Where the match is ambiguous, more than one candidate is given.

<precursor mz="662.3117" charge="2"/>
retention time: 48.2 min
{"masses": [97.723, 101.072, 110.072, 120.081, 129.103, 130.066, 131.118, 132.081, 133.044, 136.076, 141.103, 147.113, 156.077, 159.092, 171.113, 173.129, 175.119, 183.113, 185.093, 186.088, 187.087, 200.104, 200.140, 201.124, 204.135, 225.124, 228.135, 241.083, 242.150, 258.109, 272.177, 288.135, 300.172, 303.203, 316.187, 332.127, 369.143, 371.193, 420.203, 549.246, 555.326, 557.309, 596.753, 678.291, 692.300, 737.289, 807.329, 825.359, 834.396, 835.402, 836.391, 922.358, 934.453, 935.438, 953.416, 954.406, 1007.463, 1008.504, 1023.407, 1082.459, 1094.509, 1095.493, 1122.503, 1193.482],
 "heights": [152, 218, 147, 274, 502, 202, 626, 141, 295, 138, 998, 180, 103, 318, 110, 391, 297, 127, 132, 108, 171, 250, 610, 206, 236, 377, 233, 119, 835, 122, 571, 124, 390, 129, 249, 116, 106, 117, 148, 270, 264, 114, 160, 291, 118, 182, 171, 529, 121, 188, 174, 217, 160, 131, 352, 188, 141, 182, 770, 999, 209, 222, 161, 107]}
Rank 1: LQEQFEENMR [99%]
Elemental formula: C55H86N16O20S
Monoisotopic mass: 1322.5925 Da
Precursor mass error: +12.3 ppm
Matched intensity: 29%
Cleavages seen: 7 of 9
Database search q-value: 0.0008
Protein: Guanylate-binding protein (NEMVEDRAFT_v1g200212, A7RPM0)
Protein positions: 501-510
Observed mass: 1322.609 Da
Order not fixed by the main ion series: L1-Q2, N8-M9
Peaks accounted for: imm Q at 101.072 | imm F at 120.081 | y(1) at 175.119 | b(2)-NH3 at 225.124 | b(2) at 242.150 | b(3) at 371.193 | y(3) at 420.203 | y(4) at 549.246 | y(9)-H2O(2+) at 596.753 | y(5) at 678.291 | y(6) at 825.359 | y(7) at 953.416 | y(8) at 1082.459 | y(9)-NH3 at 1193.482

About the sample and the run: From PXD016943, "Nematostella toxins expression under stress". In terms of species, the sample is from Nematostella vectensis. The sample: material: whole polyps (3 females pooled); strain: North Carolina population; treatment: control (20 °C, normal conditions). The proteins had been digested by trypsin. Data were collected with HCD fragmentation on Q Exactive.